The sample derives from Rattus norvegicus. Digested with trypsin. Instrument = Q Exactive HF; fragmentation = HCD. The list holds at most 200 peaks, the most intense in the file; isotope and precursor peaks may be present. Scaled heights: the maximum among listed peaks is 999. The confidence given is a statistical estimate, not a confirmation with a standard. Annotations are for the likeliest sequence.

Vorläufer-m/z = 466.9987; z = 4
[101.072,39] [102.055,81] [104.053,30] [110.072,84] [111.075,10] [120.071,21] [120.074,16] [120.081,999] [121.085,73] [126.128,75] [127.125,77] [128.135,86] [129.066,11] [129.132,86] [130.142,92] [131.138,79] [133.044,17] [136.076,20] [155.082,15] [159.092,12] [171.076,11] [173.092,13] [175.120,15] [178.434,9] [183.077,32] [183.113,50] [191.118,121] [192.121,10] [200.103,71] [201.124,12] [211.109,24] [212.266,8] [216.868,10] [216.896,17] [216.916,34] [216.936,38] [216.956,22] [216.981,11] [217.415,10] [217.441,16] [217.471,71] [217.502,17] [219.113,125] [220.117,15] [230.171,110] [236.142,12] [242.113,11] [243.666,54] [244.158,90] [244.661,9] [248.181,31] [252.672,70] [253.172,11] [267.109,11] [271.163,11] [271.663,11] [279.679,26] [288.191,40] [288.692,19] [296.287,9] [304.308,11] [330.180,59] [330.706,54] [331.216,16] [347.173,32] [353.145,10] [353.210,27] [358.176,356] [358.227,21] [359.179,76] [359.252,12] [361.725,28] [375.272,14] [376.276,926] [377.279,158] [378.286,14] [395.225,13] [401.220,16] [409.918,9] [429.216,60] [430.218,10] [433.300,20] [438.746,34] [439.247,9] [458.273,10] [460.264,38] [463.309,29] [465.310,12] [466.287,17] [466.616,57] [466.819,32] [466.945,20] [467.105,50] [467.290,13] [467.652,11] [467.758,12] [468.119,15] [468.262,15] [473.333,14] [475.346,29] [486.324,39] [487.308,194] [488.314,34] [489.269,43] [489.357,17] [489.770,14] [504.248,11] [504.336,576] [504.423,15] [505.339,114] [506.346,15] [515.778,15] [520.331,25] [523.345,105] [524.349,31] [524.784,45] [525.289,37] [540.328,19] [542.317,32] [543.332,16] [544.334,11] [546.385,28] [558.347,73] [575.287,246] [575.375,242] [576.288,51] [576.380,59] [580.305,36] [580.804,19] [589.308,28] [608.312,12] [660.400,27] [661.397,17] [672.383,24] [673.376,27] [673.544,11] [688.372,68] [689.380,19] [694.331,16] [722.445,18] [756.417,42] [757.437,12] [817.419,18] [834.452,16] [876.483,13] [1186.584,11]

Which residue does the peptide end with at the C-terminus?
Lysine [K].

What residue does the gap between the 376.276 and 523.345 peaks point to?
The separation is 147.069, consistent with phenylalanine (F) at residue mass 147.068.

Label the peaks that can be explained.
376.276 is y_1 | 523.345 is y_2 | 660.400 is y_3 | 330.706 is y_3^2 | 395.225 is y_4^2 | 876.483 is y_5 | 438.746 is y_5^2 | 489.269 is y_6^2 | 524.784 is y_7^2 | 589.308 is y_8^2 | 331.216 is b_1 | 460.264 is b_2 | 575.287 is b_3 | 688.372 is b_4 | 817.419 is b_5 | 359.252 is y_1-NH3 | 515.778 is y_7-H2O^2 | 580.305 is y_8-H2O^2 | 155.082 is int. AT-H2O | 173.092 is int. AT | 267.109 is int. EH | 102.055 is immonium E | 110.072 is immonium H | 120.081 is immonium F | 230.171 is cleaved tag | 126.128 is tag reporter | 127.125 is tag reporter | 128.135 is tag reporter | 129.132 is tag reporter | 130.142 is tag reporter | 131.138 is tag reporter | 111.075 is immonium H+i | 121.085 is immonium F+i | 377.279 is y_1+i | 378.286 is y_1+2i | 439.247 is y_5^2+i | 489.770 is y_6^2+i | 524.349 is y_2+i | 525.289 is y_7^2+i | 576.288 is b_3+i | 580.804 is y_8-H2O^2+i | 661.397 is y_3+i | 689.380 is b_4+i

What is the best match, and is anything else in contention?
- (+229.16)-TEDLEATSEHFK(+229.16), 0.99